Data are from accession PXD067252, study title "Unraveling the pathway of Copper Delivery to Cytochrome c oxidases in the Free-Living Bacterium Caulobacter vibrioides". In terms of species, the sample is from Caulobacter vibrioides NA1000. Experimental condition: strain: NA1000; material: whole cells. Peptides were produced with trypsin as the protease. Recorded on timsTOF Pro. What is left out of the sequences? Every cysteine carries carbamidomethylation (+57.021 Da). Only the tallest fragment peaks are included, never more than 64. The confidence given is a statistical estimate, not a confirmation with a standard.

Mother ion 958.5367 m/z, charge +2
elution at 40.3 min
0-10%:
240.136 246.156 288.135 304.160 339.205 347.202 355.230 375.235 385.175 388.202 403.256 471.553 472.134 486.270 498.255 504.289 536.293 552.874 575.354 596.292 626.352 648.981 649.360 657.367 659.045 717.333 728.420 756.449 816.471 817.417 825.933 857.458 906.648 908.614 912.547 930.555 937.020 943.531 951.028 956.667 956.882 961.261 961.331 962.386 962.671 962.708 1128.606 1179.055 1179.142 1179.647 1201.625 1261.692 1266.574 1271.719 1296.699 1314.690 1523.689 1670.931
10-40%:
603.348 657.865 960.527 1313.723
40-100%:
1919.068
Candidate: VFGVTVPASELATRLEAR
How sure: probable
Close rivals: n/a
Chemical formula: C85H142N24O26 | Precursor error: +3.2 ppm | Intensity explained: 19% | Bonds covered: 5 of 17 | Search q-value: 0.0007 | Source protein: Trigger factor (tig, B8GX17) | Location: 14-31 | Protein's organism: Caulobacter vibrioides | Observed mass: 1915.059 Da
Peak identities: 246.156: y2 | 304.160: b3 | 486.270: b5-H2O | 504.289: b5 | 575.354: a6 | 603.348: b6 | 657.367: y12^2 | 816.471: y7 | 1128.606: y10-NH3 | 1296.699: y12-NH3 | 1313.723: y12 | 1670.931: b16